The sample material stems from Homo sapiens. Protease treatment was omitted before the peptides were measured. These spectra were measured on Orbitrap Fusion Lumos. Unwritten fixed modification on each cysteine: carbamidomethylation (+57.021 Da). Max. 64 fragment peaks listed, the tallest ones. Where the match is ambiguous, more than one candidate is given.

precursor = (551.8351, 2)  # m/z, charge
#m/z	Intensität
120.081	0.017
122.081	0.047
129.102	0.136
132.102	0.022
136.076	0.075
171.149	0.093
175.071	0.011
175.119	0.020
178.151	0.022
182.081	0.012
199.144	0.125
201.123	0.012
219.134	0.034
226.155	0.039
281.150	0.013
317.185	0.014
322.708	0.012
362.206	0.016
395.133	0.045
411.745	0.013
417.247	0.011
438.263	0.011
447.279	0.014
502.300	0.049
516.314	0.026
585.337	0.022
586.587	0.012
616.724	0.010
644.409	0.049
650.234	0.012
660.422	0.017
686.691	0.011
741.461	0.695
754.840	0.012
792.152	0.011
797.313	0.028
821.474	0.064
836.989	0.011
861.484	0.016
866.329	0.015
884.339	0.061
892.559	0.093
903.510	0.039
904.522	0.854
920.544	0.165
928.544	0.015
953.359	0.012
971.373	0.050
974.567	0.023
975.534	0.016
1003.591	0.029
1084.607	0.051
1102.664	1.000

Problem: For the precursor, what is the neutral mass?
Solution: The neutral mass is 1101.656 Da, from (m/z − 1.00728) × 2.

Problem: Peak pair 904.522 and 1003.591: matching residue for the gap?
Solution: The gap equals 99.069 and corresponds to valine (V), which has a residue mass of 99.068.

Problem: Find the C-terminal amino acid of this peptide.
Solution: R (arginine).

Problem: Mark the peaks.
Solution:
| m/z | ion |
|---|---|
| 175.119 | y(1) |
| 417.247 | y(3) |
| 516.314 | y(4) |
| 644.409 | y(5) |
| 322.708 | y(5)++ |
| 741.461 | y(6) |
| 904.522 | y(7) |
| 1003.591 | y(8) |
| 502.300 | y(8)++ |
| 199.144 | b(2) |
| 362.206 | b(3) |
| 928.544 | b(8) |
| 171.149 | a(2) |
| 1102.664 | parent |
| 226.155 | int. PK |
| 136.076 | Imm-Y |

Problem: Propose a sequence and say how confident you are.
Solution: VVYPKVIER [0.99]